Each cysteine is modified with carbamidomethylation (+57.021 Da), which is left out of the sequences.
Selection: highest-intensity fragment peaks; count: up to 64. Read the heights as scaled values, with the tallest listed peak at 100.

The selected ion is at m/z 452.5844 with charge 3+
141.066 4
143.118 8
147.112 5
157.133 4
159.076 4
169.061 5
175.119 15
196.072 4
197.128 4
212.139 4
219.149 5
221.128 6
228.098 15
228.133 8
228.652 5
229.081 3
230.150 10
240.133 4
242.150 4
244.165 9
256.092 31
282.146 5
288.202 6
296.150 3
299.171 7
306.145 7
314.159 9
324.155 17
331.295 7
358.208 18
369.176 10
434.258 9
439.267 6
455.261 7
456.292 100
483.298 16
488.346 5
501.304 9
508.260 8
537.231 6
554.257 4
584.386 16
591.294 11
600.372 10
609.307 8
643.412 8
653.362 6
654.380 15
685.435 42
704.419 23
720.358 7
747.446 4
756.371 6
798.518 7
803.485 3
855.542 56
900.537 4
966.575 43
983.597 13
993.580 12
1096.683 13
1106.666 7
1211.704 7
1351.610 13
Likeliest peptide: K(+14.02)SMFTFVEKPK
Est. probability: 40%
Precursor neutral mass: 1354.731 Da
Ion assignments: y4-18 (483.298) | b5-18 (591.294) | y5 (600.372) | b2 (230.150) | y2 (244.165) | y4 (501.304) | b4 (508.260) | b5 (609.307) | b6 (756.371) | y1 (147.112) | y6 (747.446) | b2-18 (212.139) | y4-18^2 (242.150) | b5-18^2 (296.150)

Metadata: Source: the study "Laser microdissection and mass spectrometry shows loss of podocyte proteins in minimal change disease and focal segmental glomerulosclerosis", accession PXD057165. The sample was taken from Homo sapiens. The sample: material: kidney glomeruli (laser-microdissected, FFPE biopsy); clinical group: membranous nephropathy. Enzyme: trypsin. The instrument was Q Exactive.